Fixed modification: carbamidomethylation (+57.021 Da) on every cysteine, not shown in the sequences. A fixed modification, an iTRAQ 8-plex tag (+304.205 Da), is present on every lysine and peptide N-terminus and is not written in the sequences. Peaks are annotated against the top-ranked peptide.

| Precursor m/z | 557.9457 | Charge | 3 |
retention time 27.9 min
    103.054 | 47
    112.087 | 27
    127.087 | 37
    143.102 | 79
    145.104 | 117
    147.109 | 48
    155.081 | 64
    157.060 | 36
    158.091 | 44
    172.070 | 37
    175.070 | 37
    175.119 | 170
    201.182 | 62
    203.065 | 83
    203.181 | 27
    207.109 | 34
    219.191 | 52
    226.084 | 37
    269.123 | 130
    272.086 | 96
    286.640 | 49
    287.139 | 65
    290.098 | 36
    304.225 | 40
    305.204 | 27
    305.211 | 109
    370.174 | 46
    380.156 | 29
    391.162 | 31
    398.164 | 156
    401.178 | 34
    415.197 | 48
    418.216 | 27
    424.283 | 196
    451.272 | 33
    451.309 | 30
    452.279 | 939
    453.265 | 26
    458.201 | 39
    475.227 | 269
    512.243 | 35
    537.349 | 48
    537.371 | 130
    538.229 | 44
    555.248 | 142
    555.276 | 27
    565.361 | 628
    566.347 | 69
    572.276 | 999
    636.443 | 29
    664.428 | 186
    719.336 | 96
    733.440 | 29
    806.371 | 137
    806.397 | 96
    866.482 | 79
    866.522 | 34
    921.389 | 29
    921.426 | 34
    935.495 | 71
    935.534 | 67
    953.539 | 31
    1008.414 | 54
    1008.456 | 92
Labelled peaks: 112.087 (R-NH3 immonium) | 127.087 (int PG-CO) | 155.081 (int PG) | 158.091 (y1-NH3) | 172.070 (int GN) | 175.070 (int SD-CO) | 175.119 (y1) | 203.065 (int SD) | 269.123 (int PGN) | 272.086 (int SDS-H2O) | 286.640 (y5^2+) | 287.139 (y2-NH3) | 290.098 (int SDS) | 305.211 (cleaved tag) | 398.164 (int PGNE) | 401.178 (y3-NH3) | 424.283 (a1) | 452.279 (b1) | 458.201 (y4-NH3) | 475.227 (y4) | 537.371 (a2) | 555.248 (y5-NH3) | 565.361 (b2) | 572.276 (y5) | 636.443 (a3) | 664.428 (b3) | 719.336 (y6) | 733.440 (b4-H2O) | 806.371 (y7) | 866.482 (b5) | 921.389 (y8) | 935.495 (b6-H2O) | 953.539 (b6) | 1008.456 (y9)
Best candidate: FLVSDSFPGNER [very strong]
Modified residues: only the fixed ones; Elemental formula: C68[13C]7H114N19[15N]O23; Theoretical neutral mass: 1670.8571 Da; Share of listed intensity explained: 79%; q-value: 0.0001; Observed mass: 1670.815 Da; Residues whose order the peaks leave open: G9-E11

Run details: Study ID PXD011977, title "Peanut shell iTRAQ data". The sample was sourced from Arachis hypogaea. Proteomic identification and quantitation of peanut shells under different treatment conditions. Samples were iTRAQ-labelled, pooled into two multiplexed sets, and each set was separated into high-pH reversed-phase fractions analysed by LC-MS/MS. The sample: run type: fraction series; material: shell; extract: high-pH reversed-phase peptide fraction; itraq channels: mixed treatment conditions. Digested with trypsin. The spectra were recorded on TripleTOF 5600.